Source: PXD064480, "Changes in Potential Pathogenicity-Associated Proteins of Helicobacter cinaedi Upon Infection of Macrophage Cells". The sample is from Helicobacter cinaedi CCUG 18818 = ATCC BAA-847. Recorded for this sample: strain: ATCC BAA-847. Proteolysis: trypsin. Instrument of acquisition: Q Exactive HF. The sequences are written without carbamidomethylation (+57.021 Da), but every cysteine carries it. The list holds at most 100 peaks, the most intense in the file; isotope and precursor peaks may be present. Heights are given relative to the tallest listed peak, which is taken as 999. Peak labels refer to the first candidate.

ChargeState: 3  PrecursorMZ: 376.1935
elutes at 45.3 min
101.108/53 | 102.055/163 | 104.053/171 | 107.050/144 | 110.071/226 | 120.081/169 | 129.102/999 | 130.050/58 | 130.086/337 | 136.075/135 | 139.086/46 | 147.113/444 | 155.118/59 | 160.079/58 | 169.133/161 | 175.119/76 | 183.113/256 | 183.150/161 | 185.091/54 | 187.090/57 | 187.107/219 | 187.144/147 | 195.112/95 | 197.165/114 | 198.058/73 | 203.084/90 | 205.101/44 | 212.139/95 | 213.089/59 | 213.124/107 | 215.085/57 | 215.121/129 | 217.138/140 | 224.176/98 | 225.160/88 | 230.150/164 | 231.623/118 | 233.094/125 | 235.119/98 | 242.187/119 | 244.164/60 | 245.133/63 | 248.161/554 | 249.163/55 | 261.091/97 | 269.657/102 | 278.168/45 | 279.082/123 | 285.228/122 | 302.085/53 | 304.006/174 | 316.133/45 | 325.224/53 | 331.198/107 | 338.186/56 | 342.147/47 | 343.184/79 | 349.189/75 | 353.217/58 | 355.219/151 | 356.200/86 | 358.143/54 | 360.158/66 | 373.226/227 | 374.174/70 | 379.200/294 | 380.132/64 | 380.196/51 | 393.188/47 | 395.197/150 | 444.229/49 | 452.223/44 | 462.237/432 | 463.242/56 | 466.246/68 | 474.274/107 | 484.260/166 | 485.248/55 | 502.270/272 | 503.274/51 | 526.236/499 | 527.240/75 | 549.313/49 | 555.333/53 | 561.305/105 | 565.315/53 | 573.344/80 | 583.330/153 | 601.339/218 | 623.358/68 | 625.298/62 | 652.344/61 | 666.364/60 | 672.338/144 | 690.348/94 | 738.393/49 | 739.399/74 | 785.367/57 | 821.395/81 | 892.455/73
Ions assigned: y1 +K = 147.113 | y2 +T = 248.161 | y3 +M = 379.200 | y4 +M[+15.9949] = 526.236 | b2 +KL = 242.187 | b3 +M = 373.226 | b4 +E = 502.270 | b5 +V = 601.339 | y1-18 = 129.102 | y1-17 = 130.086 | y2-18 = 230.150 | y4-64 = 462.237 | y5-64 = 561.305 | y6-64 = 690.348 | y7-64 = 821.395 | b2-18 = 224.176 | b2-17 = 225.160 | b3-18 = 355.219 | b3-17 = 356.200 | b4-18 = 484.260 | b4-17 = 485.248 | b5-18 = 583.330 | a1 = 101.108 | a4 = 474.274 | a5 = 573.344 | MEV-18 internal = 342.147 | MEV internal = 360.158 | LME internal = 374.174 | M[+15.9949]MT internal = 380.132 | imm. E = 102.055 | imm. M = 104.053 | y2 isotope = 249.163 | y4-64 isotope = 463.242 | b4 isotope = 503.274 | y4 isotope = 527.240
Sequences that fit:
1. KLMEVM[+15.9949]MTK | low
2. KLMEVMM[+15.9949]TK | low